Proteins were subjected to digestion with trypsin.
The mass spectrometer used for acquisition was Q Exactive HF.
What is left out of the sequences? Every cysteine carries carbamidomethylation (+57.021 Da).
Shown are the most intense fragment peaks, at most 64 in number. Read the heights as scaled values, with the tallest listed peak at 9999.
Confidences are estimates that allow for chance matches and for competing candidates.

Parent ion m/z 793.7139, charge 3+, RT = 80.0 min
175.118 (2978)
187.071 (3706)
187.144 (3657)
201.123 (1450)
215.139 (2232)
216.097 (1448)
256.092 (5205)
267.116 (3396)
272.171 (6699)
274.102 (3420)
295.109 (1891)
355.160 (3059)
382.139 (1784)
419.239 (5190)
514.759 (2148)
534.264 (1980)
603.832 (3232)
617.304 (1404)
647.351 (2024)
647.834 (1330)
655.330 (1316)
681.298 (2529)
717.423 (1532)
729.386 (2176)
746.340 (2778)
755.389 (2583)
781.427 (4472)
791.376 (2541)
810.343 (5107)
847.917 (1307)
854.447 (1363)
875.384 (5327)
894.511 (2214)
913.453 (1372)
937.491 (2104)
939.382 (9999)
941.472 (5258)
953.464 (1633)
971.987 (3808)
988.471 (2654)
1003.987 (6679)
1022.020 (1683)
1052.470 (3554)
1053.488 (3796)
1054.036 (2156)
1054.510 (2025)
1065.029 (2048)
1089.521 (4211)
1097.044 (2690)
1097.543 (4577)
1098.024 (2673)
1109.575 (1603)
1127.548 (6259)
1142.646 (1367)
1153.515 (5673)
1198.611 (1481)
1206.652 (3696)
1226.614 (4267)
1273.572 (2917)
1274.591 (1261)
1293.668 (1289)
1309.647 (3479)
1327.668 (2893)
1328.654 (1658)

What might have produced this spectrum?
DASVTVRPDWVTIEEM(+15.99)DFPR (99%)

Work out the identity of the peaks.
y1 175.118
b2 187.071
internal TI-CO 187.144
internal VT 201.123
internal TI 215.139
b3-H2O 256.092
y2 272.171
b3 274.102
b4-H2O 355.160
y3 419.239
y4 534.264
y5-CH4SO 617.304
b12-H2O(2+) 655.330
y5 681.298
b7 729.386
y6-CH4SO 746.340
y6 810.343
y7-CH4SO 875.384
y7 939.382
b9 941.472
y15(2+) 953.464
y16-CH4SO(2+) 971.987
y8-CH4SO 988.471
y16(2+) 1003.987
y8 1052.470
y9-CH4SO 1089.521
b10 1127.548
y9 1153.515
a11 1198.611
b11 1226.614
b12-H2O 1309.647
b12 1327.668

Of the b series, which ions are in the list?
b2, b3, b7, b9, b10, b11 and b12.

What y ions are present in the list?
y1, y2, y3, y4, y5, y6, y7, y8, y9, y15 and y16.

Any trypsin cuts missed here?
Count: 0.